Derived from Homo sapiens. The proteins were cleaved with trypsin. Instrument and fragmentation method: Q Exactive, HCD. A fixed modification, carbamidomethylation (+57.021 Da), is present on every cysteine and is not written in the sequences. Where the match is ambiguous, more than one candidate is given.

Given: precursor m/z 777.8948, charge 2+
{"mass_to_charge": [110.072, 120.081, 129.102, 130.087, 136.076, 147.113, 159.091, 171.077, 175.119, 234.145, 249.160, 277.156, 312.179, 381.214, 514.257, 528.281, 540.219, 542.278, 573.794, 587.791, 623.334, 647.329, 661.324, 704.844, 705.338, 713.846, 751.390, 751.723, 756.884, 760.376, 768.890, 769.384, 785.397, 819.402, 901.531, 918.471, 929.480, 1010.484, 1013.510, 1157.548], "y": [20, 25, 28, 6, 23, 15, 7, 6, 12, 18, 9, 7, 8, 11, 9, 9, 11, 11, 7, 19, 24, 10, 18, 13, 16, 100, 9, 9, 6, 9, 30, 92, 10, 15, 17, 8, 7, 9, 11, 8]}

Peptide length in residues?
Peptide length = 12 residues.

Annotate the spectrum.
imm. F = 120.081, y1-H2O = 129.102, y1-NH3 = 130.087, y1 = 147.113, imm. W = 159.091, y2 = 234.145, y3 = 381.214, b8++ = 514.257, y4 = 528.281, b4 = 542.278, b9++ = 587.791, b5-H2O = 623.334, b10++ = 661.324, b11++ = 704.844, precursor-H2O++ = 768.890, precursor-NH3++ = 769.384, y6 = 785.397, b8-NH3 = 1010.484, y8 = 1013.510, b9-NH3 = 1157.548

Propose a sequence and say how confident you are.
NRRDVEAWFFSK
Reliability: confident, 99%
Close rivals: none

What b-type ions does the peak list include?
b4, b8, b9, b10 and b11.

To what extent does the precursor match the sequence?
Theoretical m/z 777.8942; mass error +0.7 ppm.

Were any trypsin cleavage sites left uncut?
2 missed: after R2 and R3.